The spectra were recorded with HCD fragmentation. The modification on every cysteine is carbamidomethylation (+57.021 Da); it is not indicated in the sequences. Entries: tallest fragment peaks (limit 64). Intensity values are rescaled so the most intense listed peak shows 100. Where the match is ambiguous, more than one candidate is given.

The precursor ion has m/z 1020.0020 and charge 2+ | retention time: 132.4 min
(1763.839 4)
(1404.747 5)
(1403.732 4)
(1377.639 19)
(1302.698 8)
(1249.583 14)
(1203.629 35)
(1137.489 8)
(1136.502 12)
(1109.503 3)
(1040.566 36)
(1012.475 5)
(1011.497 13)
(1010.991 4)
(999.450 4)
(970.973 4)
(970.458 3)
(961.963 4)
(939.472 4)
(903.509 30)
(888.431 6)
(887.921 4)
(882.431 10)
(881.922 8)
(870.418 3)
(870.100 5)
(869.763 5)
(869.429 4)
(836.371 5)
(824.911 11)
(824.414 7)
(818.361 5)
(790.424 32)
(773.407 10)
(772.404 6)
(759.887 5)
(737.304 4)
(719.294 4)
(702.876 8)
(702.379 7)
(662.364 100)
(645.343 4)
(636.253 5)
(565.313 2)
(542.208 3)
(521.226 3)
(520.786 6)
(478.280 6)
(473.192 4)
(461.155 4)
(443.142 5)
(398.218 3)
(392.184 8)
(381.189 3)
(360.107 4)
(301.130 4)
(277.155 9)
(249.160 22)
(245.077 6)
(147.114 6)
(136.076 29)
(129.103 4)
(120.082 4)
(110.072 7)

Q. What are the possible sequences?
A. YLDEDTVYHLQPSGRFV
ID confidence: 0.99

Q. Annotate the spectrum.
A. y6 (662.364), y9 (1040.566), y10 (1203.629), y7 (790.424), y8 (903.509), Imm-Y (136.076), a2 (249.160), b11 (1377.639), b10 (1249.583), precursor-NH3 2+ (1011.497), b9 (1136.502), y14 2+ 13C (824.911), y15 2+ 13C (882.431), y7-NH3 (773.407), b2 (277.155), b3 (392.184), y15 2+ (881.922), y11 (1302.698), y12 2+ 13C (702.876), Imm-H (110.072), y14 2+ (824.414), y12 2+ (702.379), int(DE) (245.077), y4 (478.280), b15 2+ 13C (888.431), y9 2+ (520.786), y7-H2O (772.404), y13 2+ (759.887), y12 13C (1404.747), b7-H2O (818.361), b7 (836.371), b5 (636.253), int(DED) (360.107), b15 2+ (887.921), Imm-F (120.082), y6-NH3 (645.343), b6 (737.304), precursor-H2O 2+ (1010.991), int(LDED) (473.192), y12 (1403.732), int(DEDT) (461.155), int(YH) (301.130), b6-H2O (719.294), b4 (521.226), int(PSGR) (398.218), y5 (565.313)